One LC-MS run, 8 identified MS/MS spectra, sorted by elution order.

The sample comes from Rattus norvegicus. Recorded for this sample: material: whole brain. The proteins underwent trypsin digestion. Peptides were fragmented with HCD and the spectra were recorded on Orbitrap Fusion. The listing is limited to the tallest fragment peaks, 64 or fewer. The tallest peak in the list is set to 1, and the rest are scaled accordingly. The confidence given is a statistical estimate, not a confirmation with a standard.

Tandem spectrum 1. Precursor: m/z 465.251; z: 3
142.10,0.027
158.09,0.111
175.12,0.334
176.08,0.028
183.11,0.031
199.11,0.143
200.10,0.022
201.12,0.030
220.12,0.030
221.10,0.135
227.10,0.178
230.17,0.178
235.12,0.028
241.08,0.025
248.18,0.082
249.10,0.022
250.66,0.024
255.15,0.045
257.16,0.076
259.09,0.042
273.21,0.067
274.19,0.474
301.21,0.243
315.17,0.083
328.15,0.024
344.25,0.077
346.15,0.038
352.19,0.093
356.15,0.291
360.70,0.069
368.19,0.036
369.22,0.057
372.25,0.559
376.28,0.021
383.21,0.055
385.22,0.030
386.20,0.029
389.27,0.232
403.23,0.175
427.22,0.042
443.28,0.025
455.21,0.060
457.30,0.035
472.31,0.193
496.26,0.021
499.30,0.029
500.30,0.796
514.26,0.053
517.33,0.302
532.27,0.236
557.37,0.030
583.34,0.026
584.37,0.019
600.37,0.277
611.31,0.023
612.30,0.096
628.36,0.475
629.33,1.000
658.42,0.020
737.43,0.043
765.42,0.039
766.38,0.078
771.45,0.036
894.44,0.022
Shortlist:
* [TMT6plex]-AAQQHPEEVR (confidence 0.99)
PTMs: a TMT 6/10/11-plex tag on the N-terminus
Molecular formula: C56[13C]4H97N18[15N]O19
Order not fixed by the main ion series: none
Ions assigned: 629.33 = y5+, 500.30 = b3+, 372.25 = b2+, 628.36 = b4+, 274.19 = y2+, 175.12 = y1+, 356.15 = internal PEE, 600.37 = a4+, 301.21 = b1+, 532.27 = y4+, 472.31 = a3+, 227.10 = internal PE, 230.17 = cleaved tag, 403.23 = y3+, 199.11 = internal PE-CO, 158.09 = y1-NH3+, 612.30 = y5-NH3+, 315.17 = y5++, 766.38 = y6+, 344.25 = a2+, 257.16 = y2-NH3+, 273.21 = a1+, 455.21 = internal PEEV, 383.21 = b5++, 514.26 = y4-H2O+, 737.43 = a5+, 259.09 = internal EE, 765.42 = b5+, 385.22 = y3-H2O+, 386.20 = y3-NH3+, 235.12 = internal HP, 241.08 = internal EE-H2O, 611.31 = y5-H2O+, 894.44 = y7+, 200.10 = internal AQ, 496.26 = b7++

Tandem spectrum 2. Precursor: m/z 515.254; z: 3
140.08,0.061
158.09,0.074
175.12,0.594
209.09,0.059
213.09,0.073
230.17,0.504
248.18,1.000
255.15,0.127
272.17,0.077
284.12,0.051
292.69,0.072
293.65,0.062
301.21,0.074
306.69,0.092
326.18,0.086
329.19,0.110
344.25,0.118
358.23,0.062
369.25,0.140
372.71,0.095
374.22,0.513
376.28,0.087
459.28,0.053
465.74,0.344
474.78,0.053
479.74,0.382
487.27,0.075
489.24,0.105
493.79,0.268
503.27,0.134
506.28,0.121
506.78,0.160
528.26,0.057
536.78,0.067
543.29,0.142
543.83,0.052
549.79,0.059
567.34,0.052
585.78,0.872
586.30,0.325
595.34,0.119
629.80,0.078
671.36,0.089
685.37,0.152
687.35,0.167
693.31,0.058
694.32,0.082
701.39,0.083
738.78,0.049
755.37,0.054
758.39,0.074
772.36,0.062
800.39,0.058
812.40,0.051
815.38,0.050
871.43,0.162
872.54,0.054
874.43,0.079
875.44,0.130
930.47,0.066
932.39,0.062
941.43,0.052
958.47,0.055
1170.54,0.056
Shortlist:
* [TMT6plex]-RPEC[Carbamidomethyl]GEPDAQR (confidence 0.99)
PTMs: a TMT 6/10/11-plex tag on the N-terminus and carbamidomethylation on C4
Molecular formula: C59[13C]4H103N20[15N]O22S
Order not fixed by the main ion series: R1-E3, G5-E6, A9-Q10
Ions assigned: 585.78 = b8++, 175.12 = y1+, 374.22 = y3+, 230.17 = cleaved tag, 479.74 = b6++, 586.30 = y5+, 595.34 = b3-NH3+, 489.24 = y4+, 306.69 = b3++, 158.09 = y1-NH3+, 930.47 = a6+, 932.39 = y8+, 772.36 = y7+, 293.65 = y5++, 528.26 = b7++, 1170.54 = b8+, 958.47 = b6+, 755.37 = b4-NH3+, 941.43 = b6-NH3+, 284.12 = internal GEP, 812.40 = b5-NH3+

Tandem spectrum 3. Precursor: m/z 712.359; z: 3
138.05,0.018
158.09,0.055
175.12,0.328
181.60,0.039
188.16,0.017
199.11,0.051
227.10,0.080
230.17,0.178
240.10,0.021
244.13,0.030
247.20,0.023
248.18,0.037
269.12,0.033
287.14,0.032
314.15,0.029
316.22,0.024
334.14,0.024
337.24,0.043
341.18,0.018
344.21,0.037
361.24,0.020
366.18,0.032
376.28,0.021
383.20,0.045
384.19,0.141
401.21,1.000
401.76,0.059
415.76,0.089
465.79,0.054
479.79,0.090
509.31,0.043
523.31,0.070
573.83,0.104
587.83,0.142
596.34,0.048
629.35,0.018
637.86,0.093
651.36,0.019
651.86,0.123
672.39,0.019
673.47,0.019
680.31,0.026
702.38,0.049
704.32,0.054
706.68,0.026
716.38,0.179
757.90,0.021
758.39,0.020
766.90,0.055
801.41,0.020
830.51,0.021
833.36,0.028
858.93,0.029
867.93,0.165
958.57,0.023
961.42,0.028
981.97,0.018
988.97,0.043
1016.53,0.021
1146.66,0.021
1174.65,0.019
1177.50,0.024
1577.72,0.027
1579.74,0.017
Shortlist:
* [TMT6plex]-NK[TMT6plex]EQSEQETSDPER (confidence 0.99)
PTMs: a TMT 6/10/11-plex tag on the N-terminus and a TMT 6/10/11-plex tag on K2
Molecular formula: C81[13C]8H145N23[15N]2O35
From protein: Isoform 7 of Disks large homolog 2 (Dlg2, Q63622-7)
Taxon: Rattus norvegicus
Order not fixed by the main ion series: K2-E3, S10-D11, P12-E13
Ions assigned: 401.21 = y3+, 175.12 = y1+, 716.38 = b8++, 230.17 = cleaved tag, 867.93 = b11++, 587.83 = b6++, 384.19 = y3-NH3+, 651.86 = b7++, 479.79 = b4++, 415.76 = b3++, 227.10 = internal PE, 523.31 = b5++, 766.90 = b9++, 158.09 = y1-NH3+, 704.32 = y6+, 199.11 = internal PE-CO, 383.20 = y3-H2O+, 344.21 = b1+, 287.14 = y2-NH3+, 858.93 = b11-H2O++, 961.42 = y8+, 833.36 = y7+, 706.68 = p-NH3+++, 316.22 = a1+, 1177.50 = y10+, 958.57 = b4+, 757.90 = b9-H2O++, 1146.66 = a6+, 830.51 = b3+, 758.39 = b9-NH3++, 801.41 = b10-H2O++, 1174.65 = b6+, 673.47 = a2+

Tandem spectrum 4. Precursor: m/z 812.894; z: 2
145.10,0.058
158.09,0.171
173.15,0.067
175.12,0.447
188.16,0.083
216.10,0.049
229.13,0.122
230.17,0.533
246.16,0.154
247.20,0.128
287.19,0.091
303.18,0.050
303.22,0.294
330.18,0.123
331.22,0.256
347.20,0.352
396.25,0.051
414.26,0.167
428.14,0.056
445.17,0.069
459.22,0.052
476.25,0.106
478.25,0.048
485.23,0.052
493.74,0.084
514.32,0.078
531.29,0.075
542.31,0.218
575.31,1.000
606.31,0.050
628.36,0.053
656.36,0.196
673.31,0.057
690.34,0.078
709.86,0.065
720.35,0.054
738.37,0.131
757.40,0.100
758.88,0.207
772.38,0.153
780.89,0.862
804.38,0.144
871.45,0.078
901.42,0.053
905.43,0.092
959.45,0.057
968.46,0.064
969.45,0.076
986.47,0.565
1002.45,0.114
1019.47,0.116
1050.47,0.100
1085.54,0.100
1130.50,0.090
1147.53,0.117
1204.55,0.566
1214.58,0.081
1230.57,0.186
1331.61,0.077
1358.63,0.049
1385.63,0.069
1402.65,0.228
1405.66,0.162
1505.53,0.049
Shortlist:
* [TMT6plex]-TM[Oxidation]QNTNDVETAR (confidence 0.99)
PTMs: a TMT 6/10/11-plex tag on the N-terminus and oxidation on M2
Molecular formula: C61[13C]4H110N19[15N]O26S
From protein: Catenin beta-1 (Ctnnb1, Q9WU82)
Taxon: Rattus norvegicus
Order not fixed by the main ion series: none
Ions assigned: 575.31 = y5+, 780.89 = p-CH4SO++, 986.47 = b7-CH4SO+, 230.17 = cleaved tag, 175.12 = y1+, 347.20 = y3+, 303.22 = a1+, 331.22 = b1+, 542.31 = b3-CH4SO+, 656.36 = b4-CH4SO+, 1230.57 = y11-CH4SO+, 158.09 = y1-NH3+, 414.26 = b2-CH4SO+, 246.16 = y2+, 804.38 = y7+, 330.18 = y3-NH3+, 229.13 = y2-NH3+, 1147.53 = y10+, 1019.47 = y9+, 1002.45 = y9-NH3+, 476.25 = y4+, 1085.54 = b8-CH4SO+, 757.40 = b5-CH4SO+, 1050.47 = b7+, 905.43 = y8+, 1130.50 = y10-NH3+, 1214.58 = b9-CH4SO+, 871.45 = b6-CH4SO+, 690.34 = y6+, 445.17 = internal NTND, 673.31 = y6-NH3+, 720.35 = b4+, 459.22 = y4-NH3+, 606.31 = b3+, 216.10 = internal NT, 478.25 = b2+

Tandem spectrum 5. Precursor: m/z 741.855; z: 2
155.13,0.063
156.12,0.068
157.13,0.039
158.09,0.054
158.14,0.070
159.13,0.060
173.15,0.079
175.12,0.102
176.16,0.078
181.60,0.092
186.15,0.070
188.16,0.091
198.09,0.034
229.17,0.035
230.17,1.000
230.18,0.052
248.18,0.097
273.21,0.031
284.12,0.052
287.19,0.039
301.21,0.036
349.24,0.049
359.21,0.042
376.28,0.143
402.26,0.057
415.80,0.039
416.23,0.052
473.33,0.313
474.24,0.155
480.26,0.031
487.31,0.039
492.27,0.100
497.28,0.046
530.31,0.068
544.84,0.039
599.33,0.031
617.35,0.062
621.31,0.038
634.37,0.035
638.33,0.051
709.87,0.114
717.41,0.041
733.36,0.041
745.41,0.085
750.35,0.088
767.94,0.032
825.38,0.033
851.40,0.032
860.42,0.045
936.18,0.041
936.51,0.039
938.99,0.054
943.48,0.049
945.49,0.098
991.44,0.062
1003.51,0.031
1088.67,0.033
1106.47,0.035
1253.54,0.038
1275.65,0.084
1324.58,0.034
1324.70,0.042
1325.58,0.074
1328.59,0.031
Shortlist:
* [TMT6plex]-FDEETTNGQGR (confidence 0.90)
PTMs: a TMT 6/10/11-plex tag on the N-terminus
Molecular formula: C58[13C]4H96N17[15N]O24
From protein: Tropomodulin-2 (Tmod2, P70566)
Taxon: Rattus norvegicus
Order not fixed by the main ion series: T6-G10
Ions assigned: 230.17 = cleaved tag, 175.12 = y1+, 492.27 = b2+, 750.35 = b4+, 991.44 = y9+, 158.09 = y1-NH3+, 349.24 = a1+, 733.36 = y7+, 621.31 = b3+, 1106.47 = y10+, 851.40 = b5+

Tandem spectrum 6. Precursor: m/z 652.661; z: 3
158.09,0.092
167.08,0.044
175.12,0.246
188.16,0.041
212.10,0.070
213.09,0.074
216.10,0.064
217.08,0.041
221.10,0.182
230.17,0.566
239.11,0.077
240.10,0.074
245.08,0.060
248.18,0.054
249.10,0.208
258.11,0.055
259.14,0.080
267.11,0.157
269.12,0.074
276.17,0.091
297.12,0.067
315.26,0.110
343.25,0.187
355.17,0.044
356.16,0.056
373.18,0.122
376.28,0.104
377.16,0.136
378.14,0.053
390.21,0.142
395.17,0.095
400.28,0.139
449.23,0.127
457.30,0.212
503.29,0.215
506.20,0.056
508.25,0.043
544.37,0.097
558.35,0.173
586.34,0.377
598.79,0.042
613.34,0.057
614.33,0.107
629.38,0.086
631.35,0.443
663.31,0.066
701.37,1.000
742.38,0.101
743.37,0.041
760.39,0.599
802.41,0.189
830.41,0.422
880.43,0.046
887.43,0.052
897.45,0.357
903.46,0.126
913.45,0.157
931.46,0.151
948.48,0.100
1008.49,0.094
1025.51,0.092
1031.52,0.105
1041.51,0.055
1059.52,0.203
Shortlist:
* [TMT6plex]-LGGEDETQHEQLNTR (confidence 0.99)
PTMs: a TMT 6/10/11-plex tag on the N-terminus
Molecular formula: C77[13C]4H131N24[15N]O31
Order not fixed by the main ion series: none
Ions assigned: 701.37 = b5+, 760.39 = y6+, 230.17 = cleaved tag, 631.35 = y5+, 830.41 = b6+, 586.34 = b4+, 897.45 = y7+, 175.12 = y1+, 503.29 = y4+, 457.30 = b3+, 249.10 = internal HE-H2O, 1059.52 = b8+, 802.41 = a6+, 343.25 = b1+, 558.35 = a4+, 267.11 = internal HE, 913.45 = b7-H2O+, 931.46 = b7+, 390.21 = y3+, 400.28 = b2+, 377.16 = internal QHE-H2O, 449.23 = y7++, 903.46 = a7+, 373.18 = y3-NH3+, 315.26 = a1+, 614.33 = y5-NH3+, 1031.52 = a8+, 742.38 = y6-H2O+, 395.17 = internal QHE, 1008.49 = y8-NH3+, 1025.51 = y8+, 158.09 = y1-NH3+, 276.17 = y2+, 259.14 = y2-NH3+, 239.11 = internal HE-CO, 240.10 = internal EQ-H2O, 663.31 = b10++, 216.10 = internal NT, 245.08 = internal ED, 613.34 = y5-H2O+, 1041.51 = b8-H2O+, 258.11 = internal EQ, 880.43 = y7-NH3+, 508.25 = internal HEQL, 598.79 = b9++, 217.08 = internal ED-CO, 743.37 = y6-NH3+

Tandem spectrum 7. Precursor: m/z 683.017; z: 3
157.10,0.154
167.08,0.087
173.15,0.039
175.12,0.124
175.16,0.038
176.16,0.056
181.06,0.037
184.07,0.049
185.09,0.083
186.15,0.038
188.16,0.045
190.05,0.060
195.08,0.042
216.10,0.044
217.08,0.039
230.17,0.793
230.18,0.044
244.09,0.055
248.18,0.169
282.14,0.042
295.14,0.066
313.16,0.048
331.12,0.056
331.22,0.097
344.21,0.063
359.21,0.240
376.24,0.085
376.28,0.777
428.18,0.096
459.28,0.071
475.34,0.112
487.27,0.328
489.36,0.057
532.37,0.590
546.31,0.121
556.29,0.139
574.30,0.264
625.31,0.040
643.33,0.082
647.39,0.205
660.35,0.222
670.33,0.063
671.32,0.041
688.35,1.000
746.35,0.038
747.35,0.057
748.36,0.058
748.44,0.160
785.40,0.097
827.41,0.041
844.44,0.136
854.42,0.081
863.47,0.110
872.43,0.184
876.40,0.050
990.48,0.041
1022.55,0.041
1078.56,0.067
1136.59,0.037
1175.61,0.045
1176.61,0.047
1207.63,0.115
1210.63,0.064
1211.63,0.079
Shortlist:
* [TMT6plex]-EQSNPSPSQDTDGVK[TMT6plex] (confidence 0.99)
PTMs: a TMT 6/10/11-plex tag on the N-terminus and a TMT 6/10/11-plex tag on K15
Molecular formula: C79[13C]8H141N21[15N]2O33
From protein: Signal-induced proliferation-associated 1 like 3 (Sipa1l3, F1LYG2)
Taxon: Rattus norvegicus
Order not fixed by the main ion series: S8-Q9
Ions assigned: 688.35 = b4+, 230.17 = cleaved tag, 376.28 = y1+, 532.37 = y3+, 487.27 = b2+, 574.30 = b3+, 359.21 = b1+, 660.35 = a4+, 647.39 = y4+, 872.43 = b6+, 748.44 = y5+, 157.10 = internal GV, 556.29 = b3-H2O+, 844.44 = a6+, 546.31 = a3+, 475.34 = y2+, 863.47 = y6+, 785.40 = b5+, 331.22 = a1+, 428.18 = internal PSQD, 167.08 = internal PS-H2O, 185.09 = internal PS, 854.42 = b6-H2O+, 459.28 = a2+, 1078.56 = y8+, 670.33 = b4-H2O+, 331.12 = internal SQD, 244.09 = internal QD, 1176.61 = y9+ M+1, 1175.61 = y9+, 216.10 = internal QS, 282.14 = internal PSP, 671.32 = b4-NH3+, 217.08 = internal DT

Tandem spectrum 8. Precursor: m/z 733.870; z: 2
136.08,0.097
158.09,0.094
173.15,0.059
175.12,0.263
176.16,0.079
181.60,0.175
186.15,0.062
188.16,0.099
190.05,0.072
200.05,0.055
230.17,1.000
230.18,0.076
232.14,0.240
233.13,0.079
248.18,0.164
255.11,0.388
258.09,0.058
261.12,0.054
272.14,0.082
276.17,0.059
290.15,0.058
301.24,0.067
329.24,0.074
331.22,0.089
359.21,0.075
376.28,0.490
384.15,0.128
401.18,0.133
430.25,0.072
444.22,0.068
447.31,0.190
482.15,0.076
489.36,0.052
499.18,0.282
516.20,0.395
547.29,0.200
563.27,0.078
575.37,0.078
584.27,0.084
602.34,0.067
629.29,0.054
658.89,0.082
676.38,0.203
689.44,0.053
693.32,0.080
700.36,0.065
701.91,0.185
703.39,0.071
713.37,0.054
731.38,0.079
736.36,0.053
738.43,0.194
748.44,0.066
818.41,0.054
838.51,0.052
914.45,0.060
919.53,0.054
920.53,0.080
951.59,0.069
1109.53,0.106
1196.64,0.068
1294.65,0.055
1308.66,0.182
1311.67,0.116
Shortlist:
* [TMT6plex]-VEGSESPYVDR (confidence 0.90)
PTMs: a TMT 6/10/11-plex tag on the N-terminus
Molecular formula: C60[13C]4H100N15[15N]O23
From protein: Ess-2 splicing factor homolog (Ess2, F7ESE9)
Taxon: Rattus norvegicus
Order not fixed by the main ion series: E2-S4, P7-V9
Ions assigned: 230.17 = cleaved tag, 175.12 = y1+, 136.08 = Imm-Y, 158.09 = y1-NH3+, 272.14 = y2-H2O+, 731.38 = b5+, 329.24 = b1+, 703.39 = a5+, 602.34 = b4+, 301.24 = a1+, 290.15 = y2+, 713.37 = b5-H2O+, 818.41 = b6+, 736.36 = y6+